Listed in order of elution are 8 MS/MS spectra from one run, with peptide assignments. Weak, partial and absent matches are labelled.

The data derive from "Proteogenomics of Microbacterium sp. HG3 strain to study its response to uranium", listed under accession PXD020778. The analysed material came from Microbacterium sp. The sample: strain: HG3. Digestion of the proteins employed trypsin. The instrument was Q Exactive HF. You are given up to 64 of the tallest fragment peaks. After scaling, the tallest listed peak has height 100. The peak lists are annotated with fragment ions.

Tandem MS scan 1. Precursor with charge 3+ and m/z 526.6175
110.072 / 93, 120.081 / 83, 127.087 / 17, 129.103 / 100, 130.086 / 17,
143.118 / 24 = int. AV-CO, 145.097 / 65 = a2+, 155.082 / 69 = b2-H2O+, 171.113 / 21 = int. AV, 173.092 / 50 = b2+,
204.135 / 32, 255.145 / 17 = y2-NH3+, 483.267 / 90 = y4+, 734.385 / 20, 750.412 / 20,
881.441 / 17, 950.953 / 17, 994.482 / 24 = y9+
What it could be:
1. ATAALRPDEAVPNPR | 0.60
2. another sequence or form | 0.40

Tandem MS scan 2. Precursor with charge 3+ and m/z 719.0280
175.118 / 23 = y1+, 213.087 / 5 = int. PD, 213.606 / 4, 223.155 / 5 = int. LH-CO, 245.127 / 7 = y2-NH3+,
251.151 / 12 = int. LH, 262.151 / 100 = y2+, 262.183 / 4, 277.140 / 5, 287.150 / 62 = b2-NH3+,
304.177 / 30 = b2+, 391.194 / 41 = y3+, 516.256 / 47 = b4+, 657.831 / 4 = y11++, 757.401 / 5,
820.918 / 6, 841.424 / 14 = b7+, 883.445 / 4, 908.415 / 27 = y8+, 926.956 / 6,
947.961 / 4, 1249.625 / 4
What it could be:
1. FRPDVPELHRPYAADESR | 0.90
PTMs: none
From protein: L-glyceraldehyde 3-phosphate reductase (mgrA, A0AAJ5SLN0)
Order not fixed by the main ion series: F1-R2, P3-D4, V5-E7, L8-R10, P11-D15

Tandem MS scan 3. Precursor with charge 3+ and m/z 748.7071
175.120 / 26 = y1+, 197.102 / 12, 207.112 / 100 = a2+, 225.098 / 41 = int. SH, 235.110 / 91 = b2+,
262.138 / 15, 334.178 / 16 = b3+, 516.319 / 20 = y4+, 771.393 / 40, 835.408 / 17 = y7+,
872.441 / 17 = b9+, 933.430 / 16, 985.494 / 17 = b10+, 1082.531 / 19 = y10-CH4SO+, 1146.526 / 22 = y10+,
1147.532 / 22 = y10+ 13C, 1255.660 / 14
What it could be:
1. AYVSHGGTVILSSHGM[Oxidation]DLVER | 0.90
PTMs: oxidation on M16
Order not fixed by the main ion series: A1-Y2, S4-V9, S12-H14, G15-D17, L18-E20

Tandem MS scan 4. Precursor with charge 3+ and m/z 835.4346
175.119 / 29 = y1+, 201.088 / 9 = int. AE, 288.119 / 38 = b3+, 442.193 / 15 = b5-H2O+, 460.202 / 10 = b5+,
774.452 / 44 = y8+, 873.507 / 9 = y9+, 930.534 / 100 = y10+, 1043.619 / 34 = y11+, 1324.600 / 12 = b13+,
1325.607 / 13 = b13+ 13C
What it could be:
1. SAEATVATHEQAQHLGVSAGSALLR | 0.90
PTMs: none
Order not fixed by the main ion series: S1-E3, A4-T5, V6-Q13, S18-L24

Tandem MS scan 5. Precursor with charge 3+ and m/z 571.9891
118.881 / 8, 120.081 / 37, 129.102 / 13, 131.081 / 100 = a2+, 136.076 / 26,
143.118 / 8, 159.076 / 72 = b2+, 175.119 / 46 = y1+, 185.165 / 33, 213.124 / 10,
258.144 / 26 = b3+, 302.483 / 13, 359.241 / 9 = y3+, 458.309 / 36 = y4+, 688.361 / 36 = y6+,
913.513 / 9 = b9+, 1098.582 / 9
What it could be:
1. SAVIVRGETIDDVLAR | 0.90
PTMs: none
From protein: Diaminopimelate decarboxylase (lysA, A0A4Y4B7X3)
Order not fixed by the main ion series: S1-A2, I4-T9, L14-A15

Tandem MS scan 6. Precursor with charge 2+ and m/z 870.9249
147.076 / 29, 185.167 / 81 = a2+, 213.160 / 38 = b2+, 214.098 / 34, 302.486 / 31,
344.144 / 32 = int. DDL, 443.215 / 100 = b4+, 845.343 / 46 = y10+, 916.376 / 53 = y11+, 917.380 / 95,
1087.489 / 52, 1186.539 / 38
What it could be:
1. LVDDLVAVAGGSHSSGADA | 0.60
2. another sequence or form | 0.40

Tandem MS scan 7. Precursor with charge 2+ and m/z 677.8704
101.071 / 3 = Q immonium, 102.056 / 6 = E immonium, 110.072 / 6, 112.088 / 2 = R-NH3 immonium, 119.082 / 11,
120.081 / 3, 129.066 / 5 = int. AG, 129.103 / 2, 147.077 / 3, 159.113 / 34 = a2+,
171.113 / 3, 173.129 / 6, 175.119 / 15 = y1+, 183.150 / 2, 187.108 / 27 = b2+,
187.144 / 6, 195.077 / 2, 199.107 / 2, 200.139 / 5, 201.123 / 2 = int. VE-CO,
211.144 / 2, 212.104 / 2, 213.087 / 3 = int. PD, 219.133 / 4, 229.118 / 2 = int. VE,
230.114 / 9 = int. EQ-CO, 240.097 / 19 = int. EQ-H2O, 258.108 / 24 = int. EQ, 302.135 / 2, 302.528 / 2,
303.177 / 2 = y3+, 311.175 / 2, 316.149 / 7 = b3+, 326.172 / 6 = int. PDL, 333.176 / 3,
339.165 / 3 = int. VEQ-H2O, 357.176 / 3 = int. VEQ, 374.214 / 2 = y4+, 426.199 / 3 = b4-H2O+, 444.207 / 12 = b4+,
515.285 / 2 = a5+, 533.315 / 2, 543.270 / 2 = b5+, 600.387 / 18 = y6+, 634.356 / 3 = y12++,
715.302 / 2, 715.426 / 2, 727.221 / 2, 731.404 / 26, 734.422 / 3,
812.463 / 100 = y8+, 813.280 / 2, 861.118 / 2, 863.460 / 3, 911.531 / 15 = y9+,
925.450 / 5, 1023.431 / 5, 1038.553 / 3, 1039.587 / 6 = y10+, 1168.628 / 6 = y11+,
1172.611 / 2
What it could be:
1. SVEQVPDLLAGAR | 0.99
PTMs: none
Order not fixed by the main ion series: P6-D7, G11-A12

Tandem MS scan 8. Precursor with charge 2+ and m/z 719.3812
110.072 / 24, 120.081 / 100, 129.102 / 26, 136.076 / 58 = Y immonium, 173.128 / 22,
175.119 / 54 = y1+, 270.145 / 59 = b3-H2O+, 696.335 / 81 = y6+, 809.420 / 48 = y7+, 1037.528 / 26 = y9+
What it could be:
1. TSVLEVLGSDYVR | 0.90
PTMs: none
Order not fixed by the main ion series: T1-L4, E5-V6, G8-V12